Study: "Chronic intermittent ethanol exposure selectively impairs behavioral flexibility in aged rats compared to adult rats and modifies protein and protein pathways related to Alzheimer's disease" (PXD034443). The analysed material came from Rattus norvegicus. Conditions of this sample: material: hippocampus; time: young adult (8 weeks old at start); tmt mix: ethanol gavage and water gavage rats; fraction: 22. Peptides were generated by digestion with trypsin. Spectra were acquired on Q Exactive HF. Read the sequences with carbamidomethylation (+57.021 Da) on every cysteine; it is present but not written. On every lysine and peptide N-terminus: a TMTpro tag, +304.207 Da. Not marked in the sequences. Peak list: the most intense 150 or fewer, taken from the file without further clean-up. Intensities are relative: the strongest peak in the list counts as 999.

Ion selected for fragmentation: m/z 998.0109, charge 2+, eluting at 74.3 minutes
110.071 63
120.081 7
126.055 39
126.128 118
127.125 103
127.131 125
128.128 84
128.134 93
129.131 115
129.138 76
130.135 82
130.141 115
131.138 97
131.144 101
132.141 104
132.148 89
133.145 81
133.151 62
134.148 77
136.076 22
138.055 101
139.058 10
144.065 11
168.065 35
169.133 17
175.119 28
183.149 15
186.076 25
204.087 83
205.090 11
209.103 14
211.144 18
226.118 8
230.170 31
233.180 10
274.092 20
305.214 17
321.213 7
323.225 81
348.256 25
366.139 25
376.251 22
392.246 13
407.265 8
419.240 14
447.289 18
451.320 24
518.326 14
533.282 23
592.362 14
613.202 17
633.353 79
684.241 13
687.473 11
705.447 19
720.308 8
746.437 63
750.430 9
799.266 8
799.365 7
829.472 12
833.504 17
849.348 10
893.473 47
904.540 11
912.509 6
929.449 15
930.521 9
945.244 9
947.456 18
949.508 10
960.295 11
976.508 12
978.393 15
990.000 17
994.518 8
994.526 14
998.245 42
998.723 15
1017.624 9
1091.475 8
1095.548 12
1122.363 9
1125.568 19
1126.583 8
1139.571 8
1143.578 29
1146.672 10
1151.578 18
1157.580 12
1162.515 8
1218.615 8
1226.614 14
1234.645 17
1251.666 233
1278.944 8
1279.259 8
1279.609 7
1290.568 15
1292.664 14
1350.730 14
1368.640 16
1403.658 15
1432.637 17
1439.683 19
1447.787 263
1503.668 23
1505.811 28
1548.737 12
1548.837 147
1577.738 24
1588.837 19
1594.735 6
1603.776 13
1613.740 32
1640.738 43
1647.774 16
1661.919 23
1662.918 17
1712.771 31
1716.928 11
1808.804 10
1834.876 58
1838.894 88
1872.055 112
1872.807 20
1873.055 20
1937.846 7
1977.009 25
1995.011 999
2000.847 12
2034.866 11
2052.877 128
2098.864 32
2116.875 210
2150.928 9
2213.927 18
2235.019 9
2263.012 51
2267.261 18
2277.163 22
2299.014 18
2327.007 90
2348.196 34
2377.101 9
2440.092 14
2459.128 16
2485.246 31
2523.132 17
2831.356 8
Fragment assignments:
| m/z | ion |
|---|---|
| 126.128 | reporter |
| 127.125 | reporter |
| 127.131 | reporter |
| 128.128 | reporter |
| 128.134 | reporter |
| 129.131 | reporter |
| 129.138 | reporter |
| 130.135 | reporter |
| 130.141 | reporter |
| 131.138 | reporter |
| 131.144 | reporter |
| 132.141 | reporter |
| 132.148 | reporter |
| 133.145 | reporter |
| 133.151 | reporter |
| 134.148 | reporter |
| 175.119 | y1 |
| 305.214 | tag ion |
| 392.246 | b1 |
| 592.362 | b3 |
| 705.447 | b4 |
| 720.308 | y5 |
| 833.504 | b5 |
| 849.348 | y6 |
| 904.540 | b6 |
| 978.393 | y7 |
| 1017.624 | b7 |
| 1091.475 | y8 |
| 1146.672 | b8 |
| 1162.515 | y9 |
| 1290.568 | y10 |
| 1403.658 | y11 |
| 1603.776 | y13 |
| 1995.011 | prec |
Best candidate: SSLLQAIEECQQER (confidence 0.90)
Theoretical neutral mass: 1994.0063 Da
Precursor error: +0.5 ppm
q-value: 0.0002
Observed mass: 1994.007 Da